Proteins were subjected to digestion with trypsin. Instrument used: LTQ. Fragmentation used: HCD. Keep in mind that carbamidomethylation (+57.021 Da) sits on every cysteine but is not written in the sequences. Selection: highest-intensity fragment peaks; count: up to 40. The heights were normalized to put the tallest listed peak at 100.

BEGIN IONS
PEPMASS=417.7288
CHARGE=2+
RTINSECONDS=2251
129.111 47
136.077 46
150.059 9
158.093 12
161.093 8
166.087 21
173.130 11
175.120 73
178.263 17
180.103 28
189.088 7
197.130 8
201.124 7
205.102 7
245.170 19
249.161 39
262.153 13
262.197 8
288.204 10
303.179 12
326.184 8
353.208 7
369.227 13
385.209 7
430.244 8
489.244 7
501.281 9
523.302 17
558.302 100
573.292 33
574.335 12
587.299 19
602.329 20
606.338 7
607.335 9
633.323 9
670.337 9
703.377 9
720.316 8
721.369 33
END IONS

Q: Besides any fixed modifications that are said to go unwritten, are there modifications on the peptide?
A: Nope.

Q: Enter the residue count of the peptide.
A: A total of 8 residues.

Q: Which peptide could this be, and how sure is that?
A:
1) LYGASPAR (confidence 0.99)

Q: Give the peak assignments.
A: 136.08 is immonium Y; 158.09 is y1-NH3; 175.12 is y1; 249.16 is a2; 326.18 is y3-NH3; 430.24 is y4; 501.28 is y5; 558.30 is y6; 721.37 is y7

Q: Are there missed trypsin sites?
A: Zero.

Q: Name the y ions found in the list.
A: y1, y4, y5, y6 and y7.

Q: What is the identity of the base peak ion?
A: That peak, m/z 558.302, is y6: the last 6 residues (GASPAR), charge 1+.